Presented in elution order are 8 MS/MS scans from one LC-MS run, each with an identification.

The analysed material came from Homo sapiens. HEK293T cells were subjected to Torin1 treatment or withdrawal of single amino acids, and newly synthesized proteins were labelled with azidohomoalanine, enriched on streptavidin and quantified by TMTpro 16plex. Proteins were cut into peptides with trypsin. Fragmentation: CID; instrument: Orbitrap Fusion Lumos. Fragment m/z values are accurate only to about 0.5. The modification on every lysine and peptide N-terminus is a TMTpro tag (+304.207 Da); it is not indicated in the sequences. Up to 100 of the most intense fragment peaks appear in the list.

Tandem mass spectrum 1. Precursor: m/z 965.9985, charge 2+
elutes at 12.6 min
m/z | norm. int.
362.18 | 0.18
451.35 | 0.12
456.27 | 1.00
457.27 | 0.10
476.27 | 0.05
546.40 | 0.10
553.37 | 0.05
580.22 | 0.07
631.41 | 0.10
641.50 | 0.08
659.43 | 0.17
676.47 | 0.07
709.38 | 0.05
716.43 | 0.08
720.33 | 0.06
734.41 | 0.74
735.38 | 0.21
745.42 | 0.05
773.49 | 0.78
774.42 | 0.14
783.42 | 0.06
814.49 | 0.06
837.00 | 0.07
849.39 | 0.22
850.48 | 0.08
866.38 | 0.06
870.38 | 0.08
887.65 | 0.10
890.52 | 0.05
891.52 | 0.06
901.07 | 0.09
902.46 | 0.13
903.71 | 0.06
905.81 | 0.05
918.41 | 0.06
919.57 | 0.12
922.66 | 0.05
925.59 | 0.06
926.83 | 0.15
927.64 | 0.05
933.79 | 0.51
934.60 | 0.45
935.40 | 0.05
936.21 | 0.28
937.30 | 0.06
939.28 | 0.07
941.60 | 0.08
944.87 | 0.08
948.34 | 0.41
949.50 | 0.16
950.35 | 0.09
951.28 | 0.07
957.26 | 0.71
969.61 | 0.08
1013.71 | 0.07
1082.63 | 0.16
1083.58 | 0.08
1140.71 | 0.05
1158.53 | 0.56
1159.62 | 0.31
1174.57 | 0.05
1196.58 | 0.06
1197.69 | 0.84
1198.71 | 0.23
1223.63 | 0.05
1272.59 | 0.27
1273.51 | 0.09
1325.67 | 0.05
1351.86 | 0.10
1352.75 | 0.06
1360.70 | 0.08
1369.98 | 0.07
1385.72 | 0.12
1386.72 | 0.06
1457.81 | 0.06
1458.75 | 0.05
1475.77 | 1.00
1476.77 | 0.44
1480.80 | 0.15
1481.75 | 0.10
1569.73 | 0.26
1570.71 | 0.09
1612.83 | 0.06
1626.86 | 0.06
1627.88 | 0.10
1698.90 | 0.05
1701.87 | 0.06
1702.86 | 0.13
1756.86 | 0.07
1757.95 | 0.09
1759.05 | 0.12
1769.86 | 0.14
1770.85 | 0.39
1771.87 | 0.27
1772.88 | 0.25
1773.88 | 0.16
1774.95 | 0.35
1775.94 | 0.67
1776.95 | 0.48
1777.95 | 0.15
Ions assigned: y4 456.27; y6 +YD 734.41; y7 +D 849.39; y10 +PVL 1158.53; y11 +N 1272.59; y12 +L 1385.72; y14 +PS 1569.73; b1 +G 362.18; b3 +PS 546.40; b4 +L 659.43; b5 +N 773.49; b6 +P 870.38; b7 +V 969.61; b8 +L 1082.63; b9 +D 1197.69; b10 +Y 1360.70; b11 +D 1475.77; b12 +H 1612.83; b14 +GS 1756.86; b4-H2O 641.50; b11-H2O 1457.81; a4 631.41; a5 745.42; a7 941.60; precursor-H2O++ 957.26; y4 isotope 457.27; y6 isotope 735.38; b5 isotope 774.42; y7 isotope 850.48; b8 isotope 1083.58; y10 isotope 1159.62; b9 isotope 1198.71; y11 isotope 1273.51; y12 isotope 1386.72; b11 isotope 1476.77; y14 isotope 1570.71
Peptide candidates:
#1 GPSLNPVLDYDHGSR (0.99)
Precursor mass error: -2.3 ppm | Protein match: Matrin-3 (MATR3, P43243) | Observed mass: 1929.982 Da

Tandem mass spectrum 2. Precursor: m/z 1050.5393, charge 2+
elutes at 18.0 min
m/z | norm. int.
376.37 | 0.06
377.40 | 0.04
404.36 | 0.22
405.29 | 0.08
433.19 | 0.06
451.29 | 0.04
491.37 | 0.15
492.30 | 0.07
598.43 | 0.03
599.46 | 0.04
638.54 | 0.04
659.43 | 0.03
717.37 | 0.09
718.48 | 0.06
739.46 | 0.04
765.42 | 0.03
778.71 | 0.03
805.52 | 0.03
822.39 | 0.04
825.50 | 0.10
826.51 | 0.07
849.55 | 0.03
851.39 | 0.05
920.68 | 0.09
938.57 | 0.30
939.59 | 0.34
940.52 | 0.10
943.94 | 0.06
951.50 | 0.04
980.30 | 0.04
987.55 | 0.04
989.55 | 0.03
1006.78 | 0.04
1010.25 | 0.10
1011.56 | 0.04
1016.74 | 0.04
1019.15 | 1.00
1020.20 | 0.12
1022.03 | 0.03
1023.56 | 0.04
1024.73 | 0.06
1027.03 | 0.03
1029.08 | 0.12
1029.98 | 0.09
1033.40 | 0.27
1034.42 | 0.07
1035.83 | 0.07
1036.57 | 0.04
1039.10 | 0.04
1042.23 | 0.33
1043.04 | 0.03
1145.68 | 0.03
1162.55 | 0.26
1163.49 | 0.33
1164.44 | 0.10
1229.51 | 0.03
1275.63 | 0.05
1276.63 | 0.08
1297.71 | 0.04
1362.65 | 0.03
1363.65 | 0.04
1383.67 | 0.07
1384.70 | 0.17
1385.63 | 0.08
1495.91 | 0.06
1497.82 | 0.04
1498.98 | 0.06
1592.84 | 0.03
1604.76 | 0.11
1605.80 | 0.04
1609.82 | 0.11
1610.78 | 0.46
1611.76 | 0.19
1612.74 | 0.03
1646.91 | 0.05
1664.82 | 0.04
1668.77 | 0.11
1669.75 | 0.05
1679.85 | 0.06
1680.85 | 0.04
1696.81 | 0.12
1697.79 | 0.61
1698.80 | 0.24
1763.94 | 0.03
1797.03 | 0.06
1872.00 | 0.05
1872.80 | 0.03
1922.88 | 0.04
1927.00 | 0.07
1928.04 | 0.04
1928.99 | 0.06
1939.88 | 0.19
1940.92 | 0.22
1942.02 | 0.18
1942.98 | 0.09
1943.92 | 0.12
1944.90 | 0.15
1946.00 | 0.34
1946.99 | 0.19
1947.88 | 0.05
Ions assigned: y7 825.50; y8 +I 938.57; y12 1383.67; y14 +PE 1609.82; y14++ 805.52; y15 +S 1696.81; b1 +V 404.36; b2 +S 491.37; b4 +PE 717.37; b8 1162.55; b9 +I 1275.63; b10 +S 1362.65; y9-NH3 1036.57; y14-NH3 1592.84; y15-NH3 1679.85; b8-NH3 1145.68; b13-NH3 1646.91; a1 376.37; b1 isotope 405.29; y7 isotope 826.51; y15-NH3 isotope 1680.85
Peptide candidates:
#1 VSPESNEDISTTVVYR (0.90)
Precursor mass error: -3.2 ppm | Protein match: Isoform 3 of Glutaminase kidney isoform, mitochondrial (GLS, O94925-3) | Observed mass: 2099.064 Da

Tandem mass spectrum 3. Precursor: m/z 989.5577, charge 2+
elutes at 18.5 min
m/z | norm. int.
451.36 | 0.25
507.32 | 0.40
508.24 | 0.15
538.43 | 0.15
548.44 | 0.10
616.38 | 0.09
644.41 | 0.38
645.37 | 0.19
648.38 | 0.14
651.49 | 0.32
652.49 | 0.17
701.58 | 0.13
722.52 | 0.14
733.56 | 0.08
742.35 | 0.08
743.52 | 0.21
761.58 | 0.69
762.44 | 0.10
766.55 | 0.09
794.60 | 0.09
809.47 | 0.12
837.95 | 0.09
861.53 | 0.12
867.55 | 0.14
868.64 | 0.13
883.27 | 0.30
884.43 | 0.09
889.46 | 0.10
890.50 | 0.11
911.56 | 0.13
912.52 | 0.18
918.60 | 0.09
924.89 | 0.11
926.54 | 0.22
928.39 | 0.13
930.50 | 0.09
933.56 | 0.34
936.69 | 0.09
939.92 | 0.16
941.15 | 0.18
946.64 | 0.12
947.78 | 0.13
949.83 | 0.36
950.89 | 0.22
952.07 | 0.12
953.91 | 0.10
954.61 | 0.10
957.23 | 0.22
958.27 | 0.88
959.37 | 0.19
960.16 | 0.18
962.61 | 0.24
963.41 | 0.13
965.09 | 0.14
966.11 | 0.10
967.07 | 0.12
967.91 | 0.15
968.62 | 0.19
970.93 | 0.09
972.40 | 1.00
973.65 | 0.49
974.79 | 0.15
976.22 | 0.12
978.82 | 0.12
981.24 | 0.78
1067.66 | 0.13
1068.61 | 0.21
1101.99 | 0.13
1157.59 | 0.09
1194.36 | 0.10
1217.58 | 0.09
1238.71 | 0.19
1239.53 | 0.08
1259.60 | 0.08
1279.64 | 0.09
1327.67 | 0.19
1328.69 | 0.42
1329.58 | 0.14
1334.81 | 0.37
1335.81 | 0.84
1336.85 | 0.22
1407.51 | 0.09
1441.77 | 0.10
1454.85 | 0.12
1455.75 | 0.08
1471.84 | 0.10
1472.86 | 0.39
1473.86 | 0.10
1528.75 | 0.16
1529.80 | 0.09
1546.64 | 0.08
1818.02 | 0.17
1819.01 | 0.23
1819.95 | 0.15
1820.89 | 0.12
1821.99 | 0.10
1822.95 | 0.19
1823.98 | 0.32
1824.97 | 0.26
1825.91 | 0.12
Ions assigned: y1 +K 451.36; y2 +S 538.43; y3 +L 651.49; y4 +D 766.55; y5 +T 867.55; y7 +SI 1067.66; y10 +PGI 1334.81; y11 +H 1471.84; b2 +SD 507.32; b3 +H 644.41; b6 +PGI 911.56; b10 1327.67; y6-H2O 962.61; y11-NH3 1454.85; a3 616.38; b2 isotope 508.24; b3 isotope 645.37; y3 isotope 652.49; y11-NH3 isotope 1455.75
Peptide candidates:
#1 SDHPGISITDLSK (0.99)
Precursor mass error: -1.0 ppm | Protein match: FACT complex subunit SSRP1 (SSRP1, Q08945) | Observed mass: 1977.101 Da

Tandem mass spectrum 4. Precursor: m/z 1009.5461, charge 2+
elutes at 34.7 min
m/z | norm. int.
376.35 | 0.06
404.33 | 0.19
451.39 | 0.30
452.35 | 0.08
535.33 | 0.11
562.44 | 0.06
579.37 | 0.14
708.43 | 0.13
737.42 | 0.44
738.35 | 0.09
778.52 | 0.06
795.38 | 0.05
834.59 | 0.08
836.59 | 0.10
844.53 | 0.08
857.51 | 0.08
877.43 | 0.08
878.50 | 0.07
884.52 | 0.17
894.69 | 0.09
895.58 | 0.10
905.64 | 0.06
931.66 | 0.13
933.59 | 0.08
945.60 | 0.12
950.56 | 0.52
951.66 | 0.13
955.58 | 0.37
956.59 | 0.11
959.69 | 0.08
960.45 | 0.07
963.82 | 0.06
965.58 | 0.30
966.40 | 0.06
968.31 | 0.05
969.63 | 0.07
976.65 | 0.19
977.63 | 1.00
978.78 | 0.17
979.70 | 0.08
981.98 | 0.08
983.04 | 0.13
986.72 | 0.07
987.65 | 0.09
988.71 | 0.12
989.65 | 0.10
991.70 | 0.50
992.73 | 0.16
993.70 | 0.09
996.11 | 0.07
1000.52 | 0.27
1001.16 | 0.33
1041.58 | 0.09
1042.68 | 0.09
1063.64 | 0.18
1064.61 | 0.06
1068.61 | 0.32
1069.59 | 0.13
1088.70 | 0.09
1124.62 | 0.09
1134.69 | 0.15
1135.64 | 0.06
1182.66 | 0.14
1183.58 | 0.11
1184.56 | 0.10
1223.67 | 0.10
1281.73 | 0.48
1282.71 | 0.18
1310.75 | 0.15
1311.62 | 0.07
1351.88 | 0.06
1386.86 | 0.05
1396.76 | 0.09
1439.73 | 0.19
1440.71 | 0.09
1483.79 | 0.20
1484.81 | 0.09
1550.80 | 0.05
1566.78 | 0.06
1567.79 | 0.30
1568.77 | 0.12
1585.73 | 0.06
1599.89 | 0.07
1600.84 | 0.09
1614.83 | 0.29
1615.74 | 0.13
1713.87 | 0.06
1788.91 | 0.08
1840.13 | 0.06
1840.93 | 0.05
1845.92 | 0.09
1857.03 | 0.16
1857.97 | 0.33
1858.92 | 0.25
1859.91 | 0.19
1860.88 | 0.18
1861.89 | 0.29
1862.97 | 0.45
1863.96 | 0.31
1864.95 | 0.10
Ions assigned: y1 +K 451.39; y2 +Q 579.37; y3 +E 708.43; y4 +Q 836.59; y5 +N 950.56; y6 +I 1063.64; y7 +A 1134.69; y8 +F 1281.73; y9 +D 1396.76; y10 +S 1483.79; y11 +M 1614.83; b1 +V 404.33; b2 +M 535.33; b4 +SD 737.42; b5 +F 884.52; b6 +A 955.58; b7 +I 1068.61; b8 +N 1182.66; b9 +Q 1310.75; b10 +E 1439.73; b11 +Q 1567.79; y2-NH3 562.44; y5-NH3 933.59; b11-NH3 1550.80; a1 376.35; precursor-H2O++ 1000.52; y1 isotope 452.35; b4 isotope 738.35; y5 isotope 951.66; b6 isotope 956.59; y6 isotope 1064.61; b7 isotope 1069.59; y7 isotope 1135.64; b8 isotope 1183.58; y8 isotope 1282.71; b9 isotope 1311.62; b10 isotope 1440.71; y10 isotope 1484.81; b11 isotope 1568.77; y11 isotope 1615.74
Peptide candidates:
#1 VMSDFAINQEQK (0.99)
Precursor mass error: -1.1 ppm | Protein match: Small ribosomal subunit protein mS39 (PTCD3, Q96EY7) | Observed mass: 2017.078 Da

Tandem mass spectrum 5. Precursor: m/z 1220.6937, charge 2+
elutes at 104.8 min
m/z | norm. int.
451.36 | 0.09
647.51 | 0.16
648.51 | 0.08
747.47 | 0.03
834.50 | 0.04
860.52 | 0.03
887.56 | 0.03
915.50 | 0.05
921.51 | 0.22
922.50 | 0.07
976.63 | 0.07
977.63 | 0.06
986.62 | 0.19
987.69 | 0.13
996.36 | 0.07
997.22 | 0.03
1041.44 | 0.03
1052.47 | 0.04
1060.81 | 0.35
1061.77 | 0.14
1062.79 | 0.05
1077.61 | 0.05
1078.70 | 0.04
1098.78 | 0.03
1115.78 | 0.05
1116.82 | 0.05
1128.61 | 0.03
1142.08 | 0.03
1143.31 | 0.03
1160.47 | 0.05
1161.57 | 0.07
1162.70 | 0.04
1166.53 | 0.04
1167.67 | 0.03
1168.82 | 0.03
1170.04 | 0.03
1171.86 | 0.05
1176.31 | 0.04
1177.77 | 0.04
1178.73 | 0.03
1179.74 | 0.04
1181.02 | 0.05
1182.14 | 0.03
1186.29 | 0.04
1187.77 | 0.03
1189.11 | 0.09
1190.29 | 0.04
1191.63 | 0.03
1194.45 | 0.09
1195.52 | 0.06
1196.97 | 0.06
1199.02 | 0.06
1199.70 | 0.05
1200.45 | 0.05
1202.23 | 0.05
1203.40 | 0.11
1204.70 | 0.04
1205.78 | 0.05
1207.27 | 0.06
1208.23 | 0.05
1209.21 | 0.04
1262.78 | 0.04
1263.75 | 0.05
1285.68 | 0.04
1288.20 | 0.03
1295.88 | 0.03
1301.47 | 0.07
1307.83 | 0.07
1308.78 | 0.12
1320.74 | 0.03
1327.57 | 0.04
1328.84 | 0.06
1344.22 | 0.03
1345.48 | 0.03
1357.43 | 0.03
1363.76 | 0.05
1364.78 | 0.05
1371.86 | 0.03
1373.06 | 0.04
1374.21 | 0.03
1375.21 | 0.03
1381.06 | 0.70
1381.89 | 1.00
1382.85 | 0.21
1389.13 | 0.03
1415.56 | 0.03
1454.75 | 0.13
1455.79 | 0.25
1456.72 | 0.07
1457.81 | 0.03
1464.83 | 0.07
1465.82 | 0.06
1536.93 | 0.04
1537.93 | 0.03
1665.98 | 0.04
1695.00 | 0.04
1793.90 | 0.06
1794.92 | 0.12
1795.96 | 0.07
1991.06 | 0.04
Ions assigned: y1 +K 451.36; y3 +PV 647.51; y6 +PLE 986.62; y7 +E 1115.78; y8 +F 1262.78; y9 +T 1363.76; y10 +T 1464.83; b4 747.47; b5 +S 834.50; b7 +AA 976.63; b8 +T 1077.61; b9 +T 1178.73; b11 +FE 1454.75; b14 +PLE 1793.90; b6-H2O 887.56; b10-H2O 1307.83; y3 isotope 648.51; y6 isotope 987.69; b8 isotope 1078.70; y7 isotope 1116.82; y9 isotope 1364.78; y10 isotope 1465.82
Peptide candidates:
#1 LESLSAATTFEPLEPVK (0.90)
Precursor mass error: -1.2 ppm | Protein match: Nuclear pore complex protein Nup93 (NUP93, Q8N1F7) | Observed mass: 2439.373 Da

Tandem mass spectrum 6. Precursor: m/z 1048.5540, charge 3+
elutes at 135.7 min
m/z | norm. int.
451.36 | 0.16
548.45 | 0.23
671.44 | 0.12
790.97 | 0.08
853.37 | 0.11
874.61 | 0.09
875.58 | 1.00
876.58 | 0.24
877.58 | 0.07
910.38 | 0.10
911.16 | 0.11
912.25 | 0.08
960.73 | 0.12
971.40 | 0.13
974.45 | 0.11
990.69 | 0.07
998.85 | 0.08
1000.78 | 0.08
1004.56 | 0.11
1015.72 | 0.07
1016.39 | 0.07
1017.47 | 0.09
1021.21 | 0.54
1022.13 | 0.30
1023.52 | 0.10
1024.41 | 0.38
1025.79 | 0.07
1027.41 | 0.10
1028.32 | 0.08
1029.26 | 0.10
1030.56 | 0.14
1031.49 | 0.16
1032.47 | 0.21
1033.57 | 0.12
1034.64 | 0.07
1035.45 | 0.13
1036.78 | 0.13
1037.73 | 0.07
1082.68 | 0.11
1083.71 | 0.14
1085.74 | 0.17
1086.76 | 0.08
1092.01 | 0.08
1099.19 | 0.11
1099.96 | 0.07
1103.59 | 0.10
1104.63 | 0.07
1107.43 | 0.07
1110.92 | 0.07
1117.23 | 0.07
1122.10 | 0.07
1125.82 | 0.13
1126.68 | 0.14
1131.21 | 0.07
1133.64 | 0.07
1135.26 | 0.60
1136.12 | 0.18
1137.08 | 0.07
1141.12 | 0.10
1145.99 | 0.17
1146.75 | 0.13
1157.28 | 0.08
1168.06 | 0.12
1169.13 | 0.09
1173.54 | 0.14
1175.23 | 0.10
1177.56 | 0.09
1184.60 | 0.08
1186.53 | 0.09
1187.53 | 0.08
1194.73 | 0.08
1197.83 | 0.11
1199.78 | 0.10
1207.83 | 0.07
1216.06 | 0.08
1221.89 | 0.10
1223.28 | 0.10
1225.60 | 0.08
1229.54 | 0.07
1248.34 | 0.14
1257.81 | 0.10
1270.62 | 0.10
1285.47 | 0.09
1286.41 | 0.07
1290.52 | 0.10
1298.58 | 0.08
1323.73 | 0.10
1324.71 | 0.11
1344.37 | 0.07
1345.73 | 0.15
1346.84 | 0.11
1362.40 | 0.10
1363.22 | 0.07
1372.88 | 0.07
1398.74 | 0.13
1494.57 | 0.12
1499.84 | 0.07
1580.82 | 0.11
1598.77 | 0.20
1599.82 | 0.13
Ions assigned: y1 +K 451.36; y2 +P 548.45; y5 +PET 875.58; y6 +V 974.45; y7 +E 1103.59; b9 1285.47; b10 +L 1398.74; b11 +T 1499.84; b12 +V 1598.77; b16++ 1021.21; b18++ +EV 1135.26; b20++ +PE 1248.34; b17++ or y7-H2O 1085.74; y5 isotope 876.58; y7 isotope 1104.63; b9 isotope 1286.41; b12 isotope 1599.82
Peptide candidates:
#1 DSSSMMQTLLTVTQNVEVPETPK (0.99)
Precursor mass error: +0.5 ppm | Protein match: Melanoma-associated antigen D2 (MAGED2, Q9UNF1) | Observed mass: 3142.640 Da

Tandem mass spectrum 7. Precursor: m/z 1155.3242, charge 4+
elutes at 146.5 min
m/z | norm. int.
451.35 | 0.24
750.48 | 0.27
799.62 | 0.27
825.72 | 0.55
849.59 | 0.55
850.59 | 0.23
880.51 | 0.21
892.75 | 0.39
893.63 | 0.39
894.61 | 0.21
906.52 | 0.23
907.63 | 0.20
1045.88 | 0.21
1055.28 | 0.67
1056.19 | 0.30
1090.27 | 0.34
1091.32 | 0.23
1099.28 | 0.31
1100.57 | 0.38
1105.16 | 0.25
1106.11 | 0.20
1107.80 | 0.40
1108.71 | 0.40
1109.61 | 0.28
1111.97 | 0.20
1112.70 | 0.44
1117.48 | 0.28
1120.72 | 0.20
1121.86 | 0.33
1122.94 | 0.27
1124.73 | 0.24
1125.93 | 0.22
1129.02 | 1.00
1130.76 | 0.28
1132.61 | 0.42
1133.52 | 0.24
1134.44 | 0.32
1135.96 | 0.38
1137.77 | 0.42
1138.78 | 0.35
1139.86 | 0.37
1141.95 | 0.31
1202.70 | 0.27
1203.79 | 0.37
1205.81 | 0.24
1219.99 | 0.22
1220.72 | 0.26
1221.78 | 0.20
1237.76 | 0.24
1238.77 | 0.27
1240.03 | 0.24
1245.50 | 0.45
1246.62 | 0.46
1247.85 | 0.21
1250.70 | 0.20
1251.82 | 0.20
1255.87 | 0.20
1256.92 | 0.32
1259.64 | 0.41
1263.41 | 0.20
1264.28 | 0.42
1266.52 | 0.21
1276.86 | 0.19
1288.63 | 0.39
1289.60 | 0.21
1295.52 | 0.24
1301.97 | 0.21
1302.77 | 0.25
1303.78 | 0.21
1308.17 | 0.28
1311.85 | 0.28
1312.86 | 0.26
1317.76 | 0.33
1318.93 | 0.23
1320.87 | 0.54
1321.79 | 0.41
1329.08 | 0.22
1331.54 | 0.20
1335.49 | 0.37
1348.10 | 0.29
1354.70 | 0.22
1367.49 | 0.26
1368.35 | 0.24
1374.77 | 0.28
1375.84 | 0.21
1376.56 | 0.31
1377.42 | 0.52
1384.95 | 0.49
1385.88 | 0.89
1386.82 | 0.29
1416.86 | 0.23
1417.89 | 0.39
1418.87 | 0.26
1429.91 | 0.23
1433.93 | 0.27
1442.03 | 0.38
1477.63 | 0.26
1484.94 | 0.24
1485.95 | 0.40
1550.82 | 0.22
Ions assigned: y1 +K 451.35; y11++ 799.62; y18++ 1219.99; y20++ +NS 1320.87; y21++ +E 1384.95; y22++ +I 1442.03; b4 750.48; b5 +V 849.59; b6 +G 906.52; b8 +PE 1132.61; b10 +IE 1374.77; b20++ 1255.87; b20-H2O++ 1246.62; b5 isotope 850.59; b8 isotope 1133.52; b10 isotope 1375.84
Peptide candidates:
#1 FVAQVGPEIEQFSIENSTDNPDLWFLHDQNSSAFK (0.99)
Precursor mass error: -5.9 ppm | Protein match: SURP and G-patch domain-containing protein 2 (SUGP2, Q8IX01) | Observed mass: 4617.268 Da

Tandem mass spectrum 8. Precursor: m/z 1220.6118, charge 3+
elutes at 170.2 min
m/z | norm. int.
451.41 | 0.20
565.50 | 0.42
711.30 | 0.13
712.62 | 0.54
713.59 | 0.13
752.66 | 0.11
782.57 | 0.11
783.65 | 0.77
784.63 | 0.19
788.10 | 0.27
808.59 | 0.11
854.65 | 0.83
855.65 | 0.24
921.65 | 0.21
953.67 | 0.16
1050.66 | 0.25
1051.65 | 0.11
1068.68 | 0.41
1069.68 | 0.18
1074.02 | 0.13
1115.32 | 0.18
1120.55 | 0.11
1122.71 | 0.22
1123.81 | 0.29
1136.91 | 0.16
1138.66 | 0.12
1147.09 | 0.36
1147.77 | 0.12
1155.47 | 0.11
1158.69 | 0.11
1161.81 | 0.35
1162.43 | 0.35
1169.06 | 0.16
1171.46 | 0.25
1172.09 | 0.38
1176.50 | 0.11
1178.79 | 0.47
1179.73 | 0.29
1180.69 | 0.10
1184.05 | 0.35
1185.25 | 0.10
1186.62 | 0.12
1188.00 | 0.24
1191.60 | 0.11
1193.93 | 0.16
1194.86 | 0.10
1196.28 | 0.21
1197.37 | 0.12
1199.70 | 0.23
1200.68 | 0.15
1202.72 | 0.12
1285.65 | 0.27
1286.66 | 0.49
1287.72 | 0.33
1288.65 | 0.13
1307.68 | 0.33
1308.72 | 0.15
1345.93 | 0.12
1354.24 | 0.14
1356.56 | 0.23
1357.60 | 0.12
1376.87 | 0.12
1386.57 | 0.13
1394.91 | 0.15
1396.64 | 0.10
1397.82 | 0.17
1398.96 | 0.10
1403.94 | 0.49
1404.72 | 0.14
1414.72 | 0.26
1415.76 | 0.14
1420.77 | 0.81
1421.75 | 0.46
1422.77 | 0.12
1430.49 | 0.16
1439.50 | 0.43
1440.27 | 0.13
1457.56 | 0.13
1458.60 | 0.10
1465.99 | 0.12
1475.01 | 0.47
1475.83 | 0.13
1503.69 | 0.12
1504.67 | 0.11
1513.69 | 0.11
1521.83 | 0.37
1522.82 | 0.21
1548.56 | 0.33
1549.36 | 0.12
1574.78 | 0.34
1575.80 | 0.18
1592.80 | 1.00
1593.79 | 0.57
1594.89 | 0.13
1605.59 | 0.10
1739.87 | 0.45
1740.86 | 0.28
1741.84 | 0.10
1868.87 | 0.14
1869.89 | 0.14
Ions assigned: y1 +K 451.41; y2 +N 565.50; y3 +F 712.62; y4 +A 783.65; y5 +A 854.65; y6 +V 953.67; y7 +D 1068.68; y8 +M 1199.70; y9 +S 1286.66; y10 +Q 1414.72; y11 +V 1513.69; y17++ 1120.55; b5 808.59; b6 +L 921.65; b9 +EEQ 1307.68; b10 +I 1420.77; b11 +T 1521.83; b12 +A 1592.80; b13 +F 1739.87; b14 +E 1868.87; b16++ +DY 1074.02; b17++ +V 1123.81; b18++ +Q 1188.00; b21++ +SMD 1354.24; b22++ +V 1403.94; b23++ +A 1439.50; b24++ +A 1475.01; b25++ +F 1548.56; b26++ +N 1605.59; y10-NH3 1397.82; b12-H2O 1574.78; b18-H2O++ 1178.79; b22-H2O++ 1394.91; b7 or y7-H2O 1050.66; y3 isotope 713.59; y4 isotope 784.63; y5 isotope 855.65; y7 isotope 1069.68; y8 isotope 1200.68; y9 isotope 1287.72; b9 isotope 1308.72; y10-NH3 isotope 1398.96; y10 isotope 1415.76; b10 isotope 1421.75; b11 isotope 1522.82; b12-H2O isotope 1575.80; b12 isotope 1593.79; b13 isotope 1740.86; b14 isotope 1869.89
Peptide candidates:
#1 VGTDMLEEQITAFEDYVQSMDVAAFNK (0.99)
Precursor mass error: +2.8 ppm | Protein match: Elongation factor 1-beta (EEF1B2, P24534) | Observed mass: 3658.814 Da